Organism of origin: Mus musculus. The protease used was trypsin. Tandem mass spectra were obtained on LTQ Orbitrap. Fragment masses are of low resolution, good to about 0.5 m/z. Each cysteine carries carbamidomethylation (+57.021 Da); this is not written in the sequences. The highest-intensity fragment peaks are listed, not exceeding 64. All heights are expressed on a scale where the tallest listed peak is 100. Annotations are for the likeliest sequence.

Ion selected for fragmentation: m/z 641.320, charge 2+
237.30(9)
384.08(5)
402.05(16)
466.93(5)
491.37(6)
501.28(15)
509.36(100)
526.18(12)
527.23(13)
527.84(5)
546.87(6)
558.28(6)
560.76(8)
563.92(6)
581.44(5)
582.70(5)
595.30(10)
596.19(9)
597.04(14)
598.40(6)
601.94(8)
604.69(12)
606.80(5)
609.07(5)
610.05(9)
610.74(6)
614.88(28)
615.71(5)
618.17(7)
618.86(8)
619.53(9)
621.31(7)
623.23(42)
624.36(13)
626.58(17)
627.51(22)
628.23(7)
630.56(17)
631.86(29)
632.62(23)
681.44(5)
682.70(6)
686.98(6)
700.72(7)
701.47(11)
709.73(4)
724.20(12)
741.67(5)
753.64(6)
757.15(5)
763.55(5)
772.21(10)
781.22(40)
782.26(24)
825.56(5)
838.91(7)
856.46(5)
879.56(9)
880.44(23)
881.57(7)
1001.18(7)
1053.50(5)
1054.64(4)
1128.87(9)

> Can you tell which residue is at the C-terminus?
Lysine, K.

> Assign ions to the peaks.
m/z 384.08: b3-18
m/z 402.05: b3
m/z 501.28: b4
m/z 509.36: y8^2
m/z 558.28: b5
m/z 595.30: y4
m/z 724.20: y5
m/z 781.22: y6
m/z 782.26: y6 iso1
m/z 880.44: y7
m/z 881.57: y7 iso1
m/z 1001.18: b8

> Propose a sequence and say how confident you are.
- TYHVGEQWQK[Label:13C(6)], probability 99%